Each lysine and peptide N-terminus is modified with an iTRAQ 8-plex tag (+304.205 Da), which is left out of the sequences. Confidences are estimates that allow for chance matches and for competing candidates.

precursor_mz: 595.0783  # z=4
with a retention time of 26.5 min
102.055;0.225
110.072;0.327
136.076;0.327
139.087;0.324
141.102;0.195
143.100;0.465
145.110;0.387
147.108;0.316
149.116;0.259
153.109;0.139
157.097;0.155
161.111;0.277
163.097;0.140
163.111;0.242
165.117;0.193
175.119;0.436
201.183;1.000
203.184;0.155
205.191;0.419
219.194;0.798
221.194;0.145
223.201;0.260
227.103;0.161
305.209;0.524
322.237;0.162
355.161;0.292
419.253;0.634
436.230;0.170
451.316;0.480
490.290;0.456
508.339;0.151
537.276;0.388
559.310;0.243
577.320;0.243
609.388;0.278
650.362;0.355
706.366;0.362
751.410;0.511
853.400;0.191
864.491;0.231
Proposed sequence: NASEM[Oxidation]IDKLTLTFNR
Probability: 0.99
Chemical formula: C89[13C]14H173N27[15N]2O32S
Theoretical neutral mass: 2376.2933 Da
Matched intensity: 38%
Cleavages seen: 11 of 14
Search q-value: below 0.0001
Organism: Acanthochromis polyacanthus
Neutral mass: 2376.284 Da
Identified fragments:
175.119 → y1
436.230 → y3
537.276 → y4
650.362 → y5
751.410 → y6
864.491 → y7
419.253 → b1
490.290 → b2
577.320 → b3
706.366 → b4
853.400 → b5
559.310 → b3-H2O
102.055 → imm. E
305.209 → whole tag

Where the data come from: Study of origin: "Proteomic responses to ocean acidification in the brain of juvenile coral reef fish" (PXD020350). The sample material stems from Acanthochromis polyacanthus. Enzyme: trypsin. Data acquired on Q Exactive HF.